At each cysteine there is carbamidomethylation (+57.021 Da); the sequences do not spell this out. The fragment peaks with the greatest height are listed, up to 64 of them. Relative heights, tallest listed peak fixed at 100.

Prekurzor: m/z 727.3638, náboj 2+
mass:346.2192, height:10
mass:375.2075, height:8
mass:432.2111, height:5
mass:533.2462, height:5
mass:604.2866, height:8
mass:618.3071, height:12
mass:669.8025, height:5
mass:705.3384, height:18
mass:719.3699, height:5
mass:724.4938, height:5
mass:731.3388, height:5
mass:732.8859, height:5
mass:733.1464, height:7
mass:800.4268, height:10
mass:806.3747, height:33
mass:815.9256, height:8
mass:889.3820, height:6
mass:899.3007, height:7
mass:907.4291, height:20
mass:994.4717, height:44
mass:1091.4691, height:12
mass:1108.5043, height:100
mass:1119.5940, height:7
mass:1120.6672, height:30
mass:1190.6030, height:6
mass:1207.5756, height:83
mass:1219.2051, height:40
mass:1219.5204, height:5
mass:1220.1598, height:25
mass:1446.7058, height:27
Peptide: VFVNSTTSWGMPK - near certain, 99%
Modified residues: none; Elemental formula: C66H100N16O19S; Error: +4.1 ppm; Explained intensity: 62%; Bonds covered: 8 of 12; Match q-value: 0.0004; Observed mass: 1452.713 Da; Residues the ladder does not order: V1-F2, W9-G10, M11-K13
Assignments: {"y3": 375.2075, "y5": 618.3071, "y6": 705.3384, "y7": 806.3747, "y8": 907.4291, "y9": 994.4717, "y10": 1108.5043, "y11": 1207.5756, "y11++": 604.2866, "b3": 346.2192, "y10-NH3": 1091.4691}

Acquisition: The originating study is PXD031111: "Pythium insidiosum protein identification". The sample comes from Pythium sp. PV So7. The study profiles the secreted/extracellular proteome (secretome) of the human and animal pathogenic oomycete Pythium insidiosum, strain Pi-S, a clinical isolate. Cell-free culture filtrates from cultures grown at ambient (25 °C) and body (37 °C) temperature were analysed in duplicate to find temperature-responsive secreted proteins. Cell-free culture filtrate from Sabouraud dextrose broth cultures (7 days), concentrated, separated by SDS-PAGE, gel lanes cut and in-gel trypsin digested; nano-LC C18 (45 min gradient), micrOTOF-Q II data-dependent MS/MS; Mascot search against the Pi-S genome. The peptides result from digestion with trypsin. Acquisition instrument: Bruker Daltonics micrOTOF series.